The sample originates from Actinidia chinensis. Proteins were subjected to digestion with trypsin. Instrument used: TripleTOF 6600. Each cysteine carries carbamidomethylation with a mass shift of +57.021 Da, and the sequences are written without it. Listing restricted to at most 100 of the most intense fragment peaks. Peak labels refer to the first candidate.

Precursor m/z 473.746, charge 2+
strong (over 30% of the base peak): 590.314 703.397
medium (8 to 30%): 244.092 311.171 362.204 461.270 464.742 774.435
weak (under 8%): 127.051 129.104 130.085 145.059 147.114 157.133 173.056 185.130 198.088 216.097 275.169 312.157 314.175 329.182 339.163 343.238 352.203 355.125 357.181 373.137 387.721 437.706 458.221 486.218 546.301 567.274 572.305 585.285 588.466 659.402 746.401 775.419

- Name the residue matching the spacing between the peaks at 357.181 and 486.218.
  It works out to 129.037, which fits glutamate (E) (residue mass 129.043).

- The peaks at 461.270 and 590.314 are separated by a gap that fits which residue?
  With a residue mass of 129.043, glutamate (E) matches the gap of 129.044.

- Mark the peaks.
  [(147.114, "y1"), (275.169, "y2"), (362.204, "y3"), (461.270, "y4"), (590.314, "y5"), (703.397, "y6"), (352.203, "y6^2"), (774.435, "y7"), (387.721, "y7^2"), (173.056, "b2"), (244.092, "b3"), (357.181, "b4"), (486.218, "b5"), (585.285, "b6"), (129.104, "y1-H2O"), (130.085, "y1-NH3"), (572.305, "y5-H2O"), (339.163, "b4-H2O"), (567.274, "b6-H2O"), (145.059, "a2"), (216.097, "a3"), (329.182, "a4"), (458.221, "a5"), (464.742, "precursor-H2O^2"), (157.133, "AL-CO internal"), (185.130, "AL internal")]

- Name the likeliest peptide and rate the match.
  1. GDALEVSQK 99%